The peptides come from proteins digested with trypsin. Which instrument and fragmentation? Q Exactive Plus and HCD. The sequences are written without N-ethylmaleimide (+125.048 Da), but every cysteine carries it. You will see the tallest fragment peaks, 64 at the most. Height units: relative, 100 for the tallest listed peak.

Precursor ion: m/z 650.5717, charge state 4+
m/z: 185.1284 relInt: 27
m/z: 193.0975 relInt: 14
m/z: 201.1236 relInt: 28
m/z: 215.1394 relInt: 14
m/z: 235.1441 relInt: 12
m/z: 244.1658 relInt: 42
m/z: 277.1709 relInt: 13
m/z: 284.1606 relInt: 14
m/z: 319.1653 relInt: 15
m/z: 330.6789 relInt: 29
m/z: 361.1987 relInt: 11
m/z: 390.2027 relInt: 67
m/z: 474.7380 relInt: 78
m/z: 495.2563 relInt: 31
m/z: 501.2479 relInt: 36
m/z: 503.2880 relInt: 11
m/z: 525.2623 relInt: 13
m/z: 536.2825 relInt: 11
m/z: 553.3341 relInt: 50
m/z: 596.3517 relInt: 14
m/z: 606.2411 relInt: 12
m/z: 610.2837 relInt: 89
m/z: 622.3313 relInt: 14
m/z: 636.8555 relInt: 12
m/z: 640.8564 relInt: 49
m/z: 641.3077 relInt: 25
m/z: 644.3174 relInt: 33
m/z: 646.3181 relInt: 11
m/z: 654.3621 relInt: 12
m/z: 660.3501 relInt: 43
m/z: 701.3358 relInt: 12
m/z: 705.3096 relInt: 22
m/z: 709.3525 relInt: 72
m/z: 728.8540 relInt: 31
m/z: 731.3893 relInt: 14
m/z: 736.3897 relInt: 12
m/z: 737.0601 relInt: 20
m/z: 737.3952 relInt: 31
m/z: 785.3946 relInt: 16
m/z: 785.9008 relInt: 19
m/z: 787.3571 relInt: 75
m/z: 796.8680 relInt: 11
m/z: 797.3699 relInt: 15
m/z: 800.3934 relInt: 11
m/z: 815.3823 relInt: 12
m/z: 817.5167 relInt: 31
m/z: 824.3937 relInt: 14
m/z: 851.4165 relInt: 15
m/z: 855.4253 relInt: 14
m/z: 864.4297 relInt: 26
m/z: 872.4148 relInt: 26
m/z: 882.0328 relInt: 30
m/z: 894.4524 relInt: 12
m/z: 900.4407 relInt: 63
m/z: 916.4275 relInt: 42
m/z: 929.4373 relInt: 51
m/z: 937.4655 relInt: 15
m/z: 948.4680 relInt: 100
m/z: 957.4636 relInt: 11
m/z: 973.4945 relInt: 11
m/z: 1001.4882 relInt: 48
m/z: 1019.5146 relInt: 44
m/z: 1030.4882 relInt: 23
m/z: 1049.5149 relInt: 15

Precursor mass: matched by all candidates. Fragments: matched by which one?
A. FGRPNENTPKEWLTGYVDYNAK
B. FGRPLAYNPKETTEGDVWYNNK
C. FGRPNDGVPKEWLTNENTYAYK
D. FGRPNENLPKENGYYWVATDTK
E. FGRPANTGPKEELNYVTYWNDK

A; FGRPNENTPKEWLTGYVDYNAK. The b and y ions that match come to 13 for A, 1 for B, 1 for C, 3 for D and 4 for E.

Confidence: confident
Interpreted peaks: {"610.2837": "y5", "709.3525": "y6", "929.4373": "y8", "916.4275": "b8", "728.8540": "b12^2", "495.2563": "y4", "201.1236": "y2-17", "864.4297": "b15^2", "872.4148": "y7", "1030.4882": "y9", "785.9008": "b13^2 13C", "785.3946": "b13^2", "797.3699": "b7-18", "855.4253": "b15-18^2", "701.3358": "b6", "654.3621": "PKEWL internal", "815.3823": "b7", "361.1987": "b3", "646.3181": "precursor-17^4"}